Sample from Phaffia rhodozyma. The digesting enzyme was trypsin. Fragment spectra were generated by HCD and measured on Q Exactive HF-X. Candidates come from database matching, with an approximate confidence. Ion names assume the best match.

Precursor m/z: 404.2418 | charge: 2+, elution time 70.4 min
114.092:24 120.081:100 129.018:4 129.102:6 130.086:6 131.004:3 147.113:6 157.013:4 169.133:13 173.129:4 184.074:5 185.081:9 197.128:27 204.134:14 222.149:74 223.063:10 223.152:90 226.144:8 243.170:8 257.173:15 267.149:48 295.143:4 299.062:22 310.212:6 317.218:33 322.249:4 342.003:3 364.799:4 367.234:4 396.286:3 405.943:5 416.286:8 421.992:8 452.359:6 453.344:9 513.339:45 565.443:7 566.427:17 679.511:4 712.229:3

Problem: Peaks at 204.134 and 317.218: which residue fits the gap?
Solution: The gap amounts to 113.084; the matching residue is leucine or isoleucine (L/I) at residue mass 113.084.

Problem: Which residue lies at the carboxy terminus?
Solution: K, that is, lysine.

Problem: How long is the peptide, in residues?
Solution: It has 7 residues.

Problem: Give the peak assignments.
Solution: 147.113 is y1, 204.134 is y2, 317.218 is y3, 416.286 is y4, 513.339 is y5, 257.173 is y5++, 295.143 is b2, 129.102 is y1-H2O, 130.086 is y1-NH3, 267.149 is a2, 169.133 is int PV-CO, 197.128 is int PV, 310.212 is int PVI, 367.234 is int PVIG, 120.081 is immonium F

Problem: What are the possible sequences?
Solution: FFPVIGK (0.98)